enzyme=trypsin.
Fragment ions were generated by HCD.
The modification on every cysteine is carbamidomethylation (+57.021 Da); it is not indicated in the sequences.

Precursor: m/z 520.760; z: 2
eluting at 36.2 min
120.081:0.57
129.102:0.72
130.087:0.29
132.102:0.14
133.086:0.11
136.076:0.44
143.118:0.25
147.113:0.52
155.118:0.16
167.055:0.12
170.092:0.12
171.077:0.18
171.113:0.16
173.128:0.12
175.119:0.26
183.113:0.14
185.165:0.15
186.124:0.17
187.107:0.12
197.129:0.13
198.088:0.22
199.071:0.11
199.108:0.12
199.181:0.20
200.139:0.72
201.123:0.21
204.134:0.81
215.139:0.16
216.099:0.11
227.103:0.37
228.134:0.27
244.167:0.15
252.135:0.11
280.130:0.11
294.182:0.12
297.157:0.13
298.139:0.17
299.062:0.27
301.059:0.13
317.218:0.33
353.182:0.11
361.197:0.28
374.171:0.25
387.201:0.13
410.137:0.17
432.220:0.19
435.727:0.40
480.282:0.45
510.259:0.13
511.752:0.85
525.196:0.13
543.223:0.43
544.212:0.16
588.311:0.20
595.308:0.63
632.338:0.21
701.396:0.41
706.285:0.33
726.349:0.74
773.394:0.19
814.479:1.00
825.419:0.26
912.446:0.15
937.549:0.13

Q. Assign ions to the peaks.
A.
y(1) +K 147.113
y(2) +G 204.134
y(3) +L 317.218
y(4) +Y 480.282
y(5) +D 595.308
y(6) +M 726.349
y(7) +V 825.419
y(8) +S 912.446
b(2) +QS 216.099
y(1)-18 129.102
y(1)-17 130.087
y(2)-18 186.124
y(2)-17 187.107
b(2)-18 198.088
b(2)-17 199.071
b(3)-18 297.157
b(3)-17 298.139
b(5)-18 543.223
b(5)-17 544.212
b(6)-18 706.285
prec-18^2+ 511.752
int. LG-28 143.118
int. LG 171.113
int. MDY 410.137
immonium Y 136.076

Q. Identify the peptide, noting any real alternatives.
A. QSVMDYLGK
Match probability: 99%